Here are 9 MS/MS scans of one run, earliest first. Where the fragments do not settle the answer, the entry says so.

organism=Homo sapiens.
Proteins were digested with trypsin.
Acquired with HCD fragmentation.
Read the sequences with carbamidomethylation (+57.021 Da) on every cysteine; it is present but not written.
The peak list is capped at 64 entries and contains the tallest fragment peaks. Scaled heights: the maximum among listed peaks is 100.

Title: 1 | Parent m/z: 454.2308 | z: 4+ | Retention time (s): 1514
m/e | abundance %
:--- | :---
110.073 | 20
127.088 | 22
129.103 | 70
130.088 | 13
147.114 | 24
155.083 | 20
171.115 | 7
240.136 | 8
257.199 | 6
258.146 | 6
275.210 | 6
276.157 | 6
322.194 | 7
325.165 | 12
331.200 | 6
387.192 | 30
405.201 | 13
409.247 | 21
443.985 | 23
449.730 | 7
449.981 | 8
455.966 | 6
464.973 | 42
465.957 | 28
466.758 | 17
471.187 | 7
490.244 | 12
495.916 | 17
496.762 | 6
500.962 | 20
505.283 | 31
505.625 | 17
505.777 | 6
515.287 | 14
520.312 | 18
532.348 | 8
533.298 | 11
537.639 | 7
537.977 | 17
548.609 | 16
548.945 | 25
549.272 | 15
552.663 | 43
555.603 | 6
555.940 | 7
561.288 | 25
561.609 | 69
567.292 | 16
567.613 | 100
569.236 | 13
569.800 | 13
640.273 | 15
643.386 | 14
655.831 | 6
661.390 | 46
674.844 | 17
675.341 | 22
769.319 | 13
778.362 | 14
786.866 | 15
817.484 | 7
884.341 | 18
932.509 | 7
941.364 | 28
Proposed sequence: LGSAHSEAEN(deam)GVEEKKK, probability 99%
PTMs: deamidation on N10
Backbone bonds with an ion: 11 of 16
Protein's organism: Homo sapiens
Observed mass: 1812.894 Da
Peak assignments: 110.073 = immonium H; 129.103 = y1-H2O; 130.088 = y1-NH3; 147.114 = y1; 171.115 = b2; 240.136 = b3-H2O; 257.199 = y2-H2O; 258.146 = b3; 275.210 = y2; 322.194 = y5-H2O++; 331.200 = y5++; 387.192 = internal-EEK; 409.247 = y7++; 449.730 = precursor-H2O++++; 449.981 = precursor-NH3++++; 466.758 = y8++; 495.916 = y13+++; 515.287 = internal-EEKK; 532.348 = y4; 548.609 = y15+++; 548.945 = y15+++ isotope; 567.613 = y16+++; 643.386 = y5-H2O; 661.390 = y5; 674.844 = y12++; 675.341 = y12++ isotope; 817.484 = y7; 932.509 = y8

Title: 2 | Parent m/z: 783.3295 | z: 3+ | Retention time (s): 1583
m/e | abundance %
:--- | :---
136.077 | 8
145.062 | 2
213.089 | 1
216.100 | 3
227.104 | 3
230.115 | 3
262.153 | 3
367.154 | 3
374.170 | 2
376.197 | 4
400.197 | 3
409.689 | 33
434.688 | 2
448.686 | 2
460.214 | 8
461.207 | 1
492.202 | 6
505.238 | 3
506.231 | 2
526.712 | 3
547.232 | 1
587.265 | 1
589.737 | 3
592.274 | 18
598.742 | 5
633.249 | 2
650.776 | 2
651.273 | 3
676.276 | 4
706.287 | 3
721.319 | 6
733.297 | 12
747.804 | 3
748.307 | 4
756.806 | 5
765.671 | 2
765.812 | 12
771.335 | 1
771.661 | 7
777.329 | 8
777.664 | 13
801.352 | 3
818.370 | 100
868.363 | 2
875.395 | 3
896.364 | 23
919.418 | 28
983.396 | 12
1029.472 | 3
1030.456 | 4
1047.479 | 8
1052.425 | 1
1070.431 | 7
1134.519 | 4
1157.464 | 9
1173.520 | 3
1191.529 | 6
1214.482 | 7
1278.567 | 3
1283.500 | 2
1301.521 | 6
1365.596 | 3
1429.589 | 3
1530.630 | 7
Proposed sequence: RQDM(ox)EGYSSSGSQTPESENSR, probability 99%
PTMs: oxidation on M4
Backbone bonds with an ion: 17 of 20
Protein's organism: Homo sapiens
Observed mass: 2346.967 Da
Peak assignments: 136.077 = immonium Y; 145.062 = internal-SG; 216.100 = internal-SQ; 227.104 = internal-PE; 230.115 = internal-QT; 262.153 = y2; 367.154 = b6++; 374.170 = internal-GSQT; 376.197 = y3; 400.197 = b3; 409.689 = y7++; 448.686 = b7++; 460.214 = y8++; 492.202 = b8++; 505.238 = y4; 526.712 = b9-H2O++; 547.232 = b4; 587.265 = y11-H2O++; 592.274 = y5; 598.742 = b11-H2O++; 676.276 = b5; 706.287 = b13-H2O++; 721.319 = y6; 733.297 = b6; 756.806 = b14-H2O++; 765.812 = b14++; 777.329 = precursor-H2O+++; 777.664 = precursor-NH3+++; 801.352 = y7-NH3; 818.370 = y7; 868.363 = a7; 896.364 = b7; 919.418 = y8; 983.396 = b8; 1029.472 = y9-H2O; 1030.456 = y9-NH3; 1047.479 = y9; 1052.425 = b9-H2O; 1070.431 = b9; 1134.519 = y10; 1157.464 = b10; 1173.520 = y11-H2O; 1191.529 = y11; 1214.482 = b11; 1278.567 = y12; 1283.500 = b12-H2O; 1301.521 = b12; 1365.596 = y13; 1429.589 = b13; 1530.630 = b14

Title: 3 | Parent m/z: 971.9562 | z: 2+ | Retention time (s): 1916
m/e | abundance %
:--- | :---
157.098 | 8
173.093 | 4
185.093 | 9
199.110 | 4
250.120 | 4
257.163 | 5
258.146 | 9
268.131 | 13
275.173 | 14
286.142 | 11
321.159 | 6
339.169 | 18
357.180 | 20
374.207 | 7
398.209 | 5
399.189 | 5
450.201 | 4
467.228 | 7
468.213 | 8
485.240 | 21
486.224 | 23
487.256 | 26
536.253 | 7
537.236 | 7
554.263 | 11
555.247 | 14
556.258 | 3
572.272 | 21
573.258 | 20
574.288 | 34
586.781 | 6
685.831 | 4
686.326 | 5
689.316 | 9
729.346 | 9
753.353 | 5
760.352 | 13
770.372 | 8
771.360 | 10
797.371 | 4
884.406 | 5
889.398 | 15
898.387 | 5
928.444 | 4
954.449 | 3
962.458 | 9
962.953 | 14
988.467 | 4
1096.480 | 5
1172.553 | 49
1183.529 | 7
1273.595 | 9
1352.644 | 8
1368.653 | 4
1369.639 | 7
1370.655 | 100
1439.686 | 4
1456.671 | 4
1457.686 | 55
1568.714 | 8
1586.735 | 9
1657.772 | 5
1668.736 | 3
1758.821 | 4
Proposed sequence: SPTAQ(deam)SPTPSVEADSPDQK, probability 80% or SPTAQSPTPSVEADSPDQK selected as M+1, probability 5%
Protein's organism: Homo sapiens
Observed mass: 1941.898 Da
Peak assignments, assuming the first: 157.098 = a2; 173.093 = internal-TA; 185.093 = b2; 199.110 = internal-PT; 257.163 = y2-H2O; 258.146 = a3; 268.131 = b3-H2O; 275.173 = y2; 286.142 = b3; 339.169 = b4-H2O; 357.180 = b4; 399.189 = internal-PTAQ(deam); 468.213 = b5-H2O; 486.224 = b5; 487.256 = y4; 555.247 = b6-H2O; 573.258 = b6; 574.288 = y5; 586.781 = y11++; 685.831 = y13++; 686.326 = y13++ isotope; 689.316 = y6; 729.346 = y14++; 753.353 = b8-H2O; 760.352 = y7; 771.360 = b8; 889.398 = y8; 928.444 = y18++; 962.953 = precursor-H2O++; 988.467 = y9; 1172.553 = y11; 1273.595 = y12; 1352.644 = y13-H2O; 1369.639 = b14; 1370.655 = y13; 1439.686 = y14-H2O; 1456.671 = b15; 1457.686 = y14; 1568.714 = y15-H2O; 1586.735 = y15; 1657.772 = y16; 1668.736 = b17; 1758.821 = y17

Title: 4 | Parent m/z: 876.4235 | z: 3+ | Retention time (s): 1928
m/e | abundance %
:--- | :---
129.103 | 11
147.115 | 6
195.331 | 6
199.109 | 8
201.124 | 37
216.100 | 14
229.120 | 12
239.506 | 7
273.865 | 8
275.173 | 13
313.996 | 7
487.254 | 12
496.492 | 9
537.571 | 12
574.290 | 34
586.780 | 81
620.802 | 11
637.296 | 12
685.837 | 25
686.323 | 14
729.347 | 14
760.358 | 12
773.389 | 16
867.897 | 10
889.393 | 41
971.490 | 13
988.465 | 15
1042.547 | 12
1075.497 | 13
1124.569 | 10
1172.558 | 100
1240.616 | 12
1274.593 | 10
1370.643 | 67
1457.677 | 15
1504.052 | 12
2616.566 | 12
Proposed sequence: (ac)-KKACRSPTAQSPTPSVEADSPDQK, probability 90%
PTMs: acetylation on the N-terminus
Backbone bonds with an ion: 13 of 23
Protein's organism: Homo sapiens
Observed mass: 2626.249 Da
Peak assignments: 129.103 = y1-H2O; 147.115 = y1; 199.109 = internal-PT; 201.124 = internal-VE-CO; 216.100 = internal-QS; 229.120 = internal-VE; 275.173 = y2; 487.254 = y4; 574.290 = y5; 586.780 = y11++; 620.802 = b11-NH3++; 637.296 = y12++; 685.837 = y13++; 729.347 = y14++; 760.358 = y7; 889.393 = y8; 988.465 = y9; 1042.547 = b9; 1075.497 = y10; 1172.558 = y11; 1240.616 = b11-NH3; 1370.643 = y13; 1457.677 = y14

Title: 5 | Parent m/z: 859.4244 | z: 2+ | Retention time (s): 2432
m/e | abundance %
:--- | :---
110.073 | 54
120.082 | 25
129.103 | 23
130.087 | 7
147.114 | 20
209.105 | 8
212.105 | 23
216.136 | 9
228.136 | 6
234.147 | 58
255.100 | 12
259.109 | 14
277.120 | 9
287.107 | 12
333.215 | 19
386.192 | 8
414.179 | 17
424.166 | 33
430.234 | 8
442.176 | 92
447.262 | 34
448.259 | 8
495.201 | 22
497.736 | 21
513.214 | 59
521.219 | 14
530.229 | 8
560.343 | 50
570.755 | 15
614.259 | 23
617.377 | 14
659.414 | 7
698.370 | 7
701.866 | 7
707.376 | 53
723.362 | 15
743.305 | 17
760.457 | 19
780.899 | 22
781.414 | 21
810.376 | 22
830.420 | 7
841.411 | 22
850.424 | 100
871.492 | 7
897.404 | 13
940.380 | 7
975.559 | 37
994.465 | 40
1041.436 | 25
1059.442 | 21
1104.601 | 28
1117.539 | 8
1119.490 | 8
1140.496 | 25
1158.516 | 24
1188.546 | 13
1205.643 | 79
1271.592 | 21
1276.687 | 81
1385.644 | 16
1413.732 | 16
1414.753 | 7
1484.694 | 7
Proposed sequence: (ac)-DFHATESQTVLNVSK, probability 99%
PTMs: acetylation on the N-terminus
Backbone bonds with an ion: 13 of 14
Protein's organism: Homo sapiens
Observed mass: 1716.834 Da
Peak assignments: 110.073 = immonium H; 120.082 = immonium F; 129.103 = y1-H2O; 130.087 = y1-NH3; 147.114 = y1; 209.105 = internal-HA; 216.136 = y2-H2O; 228.136 = internal-LN; 234.147 = y2; 277.120 = a2; 287.107 = b2-H2O; 333.215 = y3; 414.179 = a3; 424.166 = b3-H2O; 430.234 = y4-NH3; 442.176 = b3; 447.262 = y4; 495.201 = b4-H2O; 513.214 = b4; 521.219 = b9-H2O++; 530.229 = b9++; 560.343 = y5; 570.755 = b10-H2O++; 614.259 = b5; 659.414 = y6; 698.370 = y13-H2O++; 707.376 = y13++; 743.305 = b6; 760.457 = y7; 780.899 = y14++; 850.424 = precursor-H2O++; 871.492 = y8-NH3; 940.380 = b8-H2O; 975.559 = y9; 1041.436 = b9-H2O; 1059.442 = b9; 1104.601 = y10; 1140.496 = b10-H2O; 1158.516 = b10; 1205.643 = y11; 1271.592 = b11; 1276.687 = y12; 1385.644 = b12; 1413.732 = y13; 1484.694 = b13

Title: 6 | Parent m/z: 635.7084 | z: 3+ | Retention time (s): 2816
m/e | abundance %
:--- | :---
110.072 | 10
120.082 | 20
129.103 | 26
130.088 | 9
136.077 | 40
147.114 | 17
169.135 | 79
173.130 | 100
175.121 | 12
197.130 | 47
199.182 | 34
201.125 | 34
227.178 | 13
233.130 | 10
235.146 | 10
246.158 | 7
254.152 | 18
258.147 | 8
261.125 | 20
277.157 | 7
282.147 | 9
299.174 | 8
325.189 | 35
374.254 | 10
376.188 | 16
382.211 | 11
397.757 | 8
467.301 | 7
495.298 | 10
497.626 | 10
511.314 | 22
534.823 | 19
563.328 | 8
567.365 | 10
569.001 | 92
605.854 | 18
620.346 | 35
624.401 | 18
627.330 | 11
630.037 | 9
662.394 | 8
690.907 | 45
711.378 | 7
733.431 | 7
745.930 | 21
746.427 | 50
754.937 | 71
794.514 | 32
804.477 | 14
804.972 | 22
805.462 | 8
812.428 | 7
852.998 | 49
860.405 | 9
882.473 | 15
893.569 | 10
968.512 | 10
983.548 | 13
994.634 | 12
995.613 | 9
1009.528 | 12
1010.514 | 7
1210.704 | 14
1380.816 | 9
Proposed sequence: SLPVQGLSETVGILHKVK, probability 90%
PTMs: none
Backbone bonds with an ion: 10 of 17
Protein's organism: Homo sapiens
Observed mass: 1904.103 Da
Peak assignments: 110.072 = immonium H; 130.088 = y1-NH3; 147.114 = y1; 173.130 = a2; 201.125 = b2; 397.757 = y7++; 569.001 = y16+++; 605.854 = y11++; 630.037 = precursor-NH3+++; 662.394 = y12++; 690.907 = y13++; 745.930 = y14-H2O++; 746.427 = y14-NH3++; 754.937 = y14++; 794.514 = y7; 804.477 = y15++; 804.972 = y15++ isotope; 852.998 = y16++; 893.569 = y8; 994.634 = y9; 1210.704 = y11; 1380.816 = y13

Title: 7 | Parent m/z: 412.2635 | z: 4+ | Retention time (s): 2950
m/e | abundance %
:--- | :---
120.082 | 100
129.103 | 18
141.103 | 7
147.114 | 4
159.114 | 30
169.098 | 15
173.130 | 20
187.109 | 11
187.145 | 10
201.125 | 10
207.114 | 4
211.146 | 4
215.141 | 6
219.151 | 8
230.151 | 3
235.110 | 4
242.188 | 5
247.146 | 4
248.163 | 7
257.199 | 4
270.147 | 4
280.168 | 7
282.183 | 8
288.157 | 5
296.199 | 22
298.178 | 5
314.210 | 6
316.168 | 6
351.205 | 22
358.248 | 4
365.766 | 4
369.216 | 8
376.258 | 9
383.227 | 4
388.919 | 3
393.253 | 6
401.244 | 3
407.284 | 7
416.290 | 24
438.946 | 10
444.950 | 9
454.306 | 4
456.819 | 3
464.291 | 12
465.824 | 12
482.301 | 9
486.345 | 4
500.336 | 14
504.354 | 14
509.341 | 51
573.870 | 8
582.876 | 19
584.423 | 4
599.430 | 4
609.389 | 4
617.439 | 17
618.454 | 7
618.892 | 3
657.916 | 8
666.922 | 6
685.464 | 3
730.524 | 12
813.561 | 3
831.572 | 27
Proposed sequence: ISIPAFSVTLIKKTK, probability 99%
PTMs: none
Backbone bonds with an ion: 12 of 14
Protein's organism: Homo sapiens
Observed mass: 1645.025 Da
Peak assignments: 120.082 = immonium F; 129.103 = y1-H2O; 141.103 = internal-PA-CO; 147.114 = y1; 159.114 = internal-SV-CO; 169.098 = internal-PA; 173.130 = a2; 187.109 = internal-SV; 187.145 = internal-TL-CO; 201.125 = b2; 207.114 = internal-FS-CO; 211.146 = internal-IP; 215.141 = internal-TL; 230.151 = y2-H2O; 235.110 = internal-FS; 242.188 = internal-IK; 248.163 = y2; 257.199 = internal-KK; 270.147 = internal-SVT-H2O; 280.168 = internal-SIP-H2O; 282.183 = internal-IPA; 288.157 = internal-SVT; 296.199 = b3-H2O; 298.178 = internal-SIP; 314.210 = b3; 316.168 = internal-PAF; 358.248 = y3-H2O; 365.766 = y6++; 369.216 = internal-SIPA; 376.258 = y3; 388.919 = y10+++; 393.253 = b4-H2O; 401.244 = internal-SVTL; 407.284 = y7-H2O++; 416.290 = y7++; 444.950 = y12+++; 454.306 = a5; 456.819 = y8-H2O++; 464.291 = b5-H2O; 465.824 = y8++; 482.301 = b5; 486.345 = y4-H2O; 500.336 = y9-H2O++; 504.354 = y4; 509.341 = y9++; 573.870 = y10-H2O++; 582.876 = y10++; 599.430 = y5-H2O; 609.389 = y11-H2O++; 617.439 = y5; 657.916 = y12-H2O++; 666.922 = y12++; 730.524 = y6; 813.561 = y7-H2O; 831.572 = y7

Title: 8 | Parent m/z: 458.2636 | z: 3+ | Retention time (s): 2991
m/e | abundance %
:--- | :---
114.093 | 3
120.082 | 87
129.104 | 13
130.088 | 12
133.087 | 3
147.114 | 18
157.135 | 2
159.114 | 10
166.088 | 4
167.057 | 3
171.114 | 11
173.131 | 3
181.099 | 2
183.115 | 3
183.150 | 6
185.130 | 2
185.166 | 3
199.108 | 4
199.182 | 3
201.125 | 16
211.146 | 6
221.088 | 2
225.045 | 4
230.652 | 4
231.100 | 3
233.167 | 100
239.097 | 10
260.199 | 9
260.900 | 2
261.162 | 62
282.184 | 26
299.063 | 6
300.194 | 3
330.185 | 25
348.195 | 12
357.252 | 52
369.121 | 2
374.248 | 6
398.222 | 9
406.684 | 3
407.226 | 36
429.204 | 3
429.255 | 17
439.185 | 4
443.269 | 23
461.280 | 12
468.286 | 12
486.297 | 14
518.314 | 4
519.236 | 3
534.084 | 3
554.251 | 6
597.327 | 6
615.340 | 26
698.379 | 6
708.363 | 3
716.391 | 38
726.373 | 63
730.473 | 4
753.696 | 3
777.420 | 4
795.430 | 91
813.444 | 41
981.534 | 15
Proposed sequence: LFLSVPTEEPLK, probability 99%
PTMs: none
Backbone bonds with an ion: 10 of 11
Protein's organism: Homo sapiens
Observed mass: 1371.769 Da
Peak assignments: 120.082 = immonium F; 129.104 = y1-H2O; 130.088 = y1-NH3; 147.114 = y1; 171.114 = internal-PT-CO; 173.131 = internal-LS-CO; 181.099 = internal-PT-H2O; 183.115 = internal-LS-H2O; 183.150 = internal-PL-CO; 199.108 = internal-PT; 201.125 = internal-LS; 211.146 = internal-PL; 231.100 = internal-TE; 233.167 = a2; 260.199 = y2; 261.162 = b2; 282.184 = internal-LSV-H2O; 300.194 = internal-LSV; 330.185 = internal-FLS-H2O; 348.195 = internal-FLS; 357.252 = y3; 374.248 = b3; 398.222 = y7-H2O++; 407.226 = y7++; 443.269 = b4-H2O; 461.280 = b4; 468.286 = y4-H2O; 486.297 = y4; 554.251 = internal-PTEEP; 597.327 = y5-H2O; 615.340 = y5; 698.379 = y6-H2O; 716.391 = y6; 795.430 = y7-H2O; 813.444 = y7; 981.534 = y9-H2O

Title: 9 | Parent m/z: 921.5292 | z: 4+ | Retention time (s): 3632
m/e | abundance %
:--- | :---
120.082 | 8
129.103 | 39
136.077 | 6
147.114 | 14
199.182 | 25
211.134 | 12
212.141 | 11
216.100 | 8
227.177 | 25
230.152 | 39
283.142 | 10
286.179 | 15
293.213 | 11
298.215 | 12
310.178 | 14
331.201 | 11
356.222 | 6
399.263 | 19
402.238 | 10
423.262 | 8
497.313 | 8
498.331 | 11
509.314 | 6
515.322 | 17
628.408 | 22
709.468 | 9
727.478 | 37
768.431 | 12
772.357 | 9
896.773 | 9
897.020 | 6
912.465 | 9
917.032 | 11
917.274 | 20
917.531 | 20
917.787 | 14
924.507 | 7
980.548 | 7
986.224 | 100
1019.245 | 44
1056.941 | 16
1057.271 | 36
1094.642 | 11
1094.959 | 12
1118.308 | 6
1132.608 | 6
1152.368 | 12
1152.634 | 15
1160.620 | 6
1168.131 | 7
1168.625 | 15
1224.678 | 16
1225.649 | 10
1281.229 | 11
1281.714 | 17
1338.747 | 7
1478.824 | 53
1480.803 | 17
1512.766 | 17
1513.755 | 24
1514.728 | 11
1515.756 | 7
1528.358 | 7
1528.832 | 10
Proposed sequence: TKTALLVPNALIIATVTDRYIFVSLLSRDSTYK, probability 90%
PTMs: none
Backbone bonds with an ion: 12 of 32
Protein's organism: Homo sapiens
Observed mass: 3682.088 Da
Peak assignments: 120.082 = immonium F; 129.103 = y1-H2O; 136.077 = immonium Y; 147.114 = y1; 199.182 = internal-LL-CO; 212.141 = b2-H2O; 227.177 = internal-LL; 230.152 = b2; 283.142 = internal-PNA; 286.179 = internal-TAL; 298.215 = internal-ALL; 310.178 = y2; 331.201 = b3; 399.263 = internal-TALL; 402.238 = b4; 497.313 = b5-H2O; 509.314 = internal-PNALI; 515.322 = b5; 628.408 = b6; 709.468 = b7-H2O; 727.478 = b7; 917.032 = precursor-H2O++++; 917.274 = precursor-NH3++++; 917.531 = precursor-NH3++++ isotope; 917.787 = precursor-NH3++++ 2nd isotope; 924.507 = y15++; 986.224 = y26+++; 1019.245 = y27+++; 1056.941 = y28+++; 1057.271 = y28+++ isotope; 1094.642 = y29+++; 1118.308 = y30+++; 1132.608 = y19++; 1168.131 = y20++; 1168.625 = y20++ isotope; 1224.678 = y21++; 1478.824 = y26++; 1528.358 = y27++